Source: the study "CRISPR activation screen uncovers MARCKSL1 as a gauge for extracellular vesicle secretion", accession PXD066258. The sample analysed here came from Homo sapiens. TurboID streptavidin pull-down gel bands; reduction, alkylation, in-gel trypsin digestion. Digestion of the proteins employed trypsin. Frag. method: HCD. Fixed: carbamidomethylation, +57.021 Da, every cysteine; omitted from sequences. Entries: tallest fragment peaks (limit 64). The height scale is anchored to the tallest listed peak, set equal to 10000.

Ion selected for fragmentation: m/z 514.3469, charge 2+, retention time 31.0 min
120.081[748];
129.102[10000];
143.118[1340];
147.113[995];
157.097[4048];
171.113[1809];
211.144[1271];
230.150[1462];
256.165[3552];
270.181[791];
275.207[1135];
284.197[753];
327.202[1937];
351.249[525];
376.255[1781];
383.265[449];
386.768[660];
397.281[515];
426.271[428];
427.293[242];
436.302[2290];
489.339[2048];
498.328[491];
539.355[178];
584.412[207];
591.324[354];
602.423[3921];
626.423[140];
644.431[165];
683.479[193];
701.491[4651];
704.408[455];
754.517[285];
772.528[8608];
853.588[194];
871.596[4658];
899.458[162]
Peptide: KLLPSLKTK (very likely, 90%)
Modified residues: none; Molecular formula: C48H90N12O12; Mass error: -0.8 ppm; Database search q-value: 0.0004; Species: Homo sapiens; Order not fixed by the main ion series: K1-S5, K7-T8
Peak identities: y1+ = 147.113 | y3+ = 376.255 | y4+ = 489.339 | b5+ = 539.355 | b5++ = 270.181 | y1-H2O+ = 129.102 | y2-H2O+ = 230.150